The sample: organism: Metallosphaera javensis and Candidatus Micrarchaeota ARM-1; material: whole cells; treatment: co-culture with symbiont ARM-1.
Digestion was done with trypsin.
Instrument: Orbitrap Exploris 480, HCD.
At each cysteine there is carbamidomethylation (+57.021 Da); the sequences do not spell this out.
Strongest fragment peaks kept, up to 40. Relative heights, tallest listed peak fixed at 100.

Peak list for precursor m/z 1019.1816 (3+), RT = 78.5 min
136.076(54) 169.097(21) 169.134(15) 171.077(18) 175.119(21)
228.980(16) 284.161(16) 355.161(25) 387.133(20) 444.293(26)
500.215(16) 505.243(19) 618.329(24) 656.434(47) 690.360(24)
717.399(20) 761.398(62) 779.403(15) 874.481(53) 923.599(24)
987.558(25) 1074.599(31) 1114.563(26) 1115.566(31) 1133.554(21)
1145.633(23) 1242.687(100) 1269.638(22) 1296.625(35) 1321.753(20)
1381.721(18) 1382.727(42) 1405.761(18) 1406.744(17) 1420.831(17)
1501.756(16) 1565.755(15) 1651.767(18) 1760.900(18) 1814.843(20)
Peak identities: 175.119 = y1 | 444.293 = y4 | 690.360 = y6 | 761.398 = y7 | 874.481 = y8 | 987.558 = y9 | 1074.599 = y10 | 1145.633 = y11 | 1242.687 = y12 | 1405.761 = y13 | 1296.625 = b13 | 387.133 = b4-H2O | 500.215 = b5-H2O | 169.097 = int PA | 355.161 = int DPAA | 136.076 = imm(Y)
Putative peptide: N(deam)MGTIGGVISHLDPAADYPASLIAMDAVVR
Estimated probability: 0.85
Other candidates: none of these, 0.15
Calculated mass: 3054.5154 Da
Error: +2.5 ppm
Matched intensity: 52%
Bond coverage: 11 of 29
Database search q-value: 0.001
Residues the ladder does not order: N1-D13, P14-D17, M25-D26, A27-V29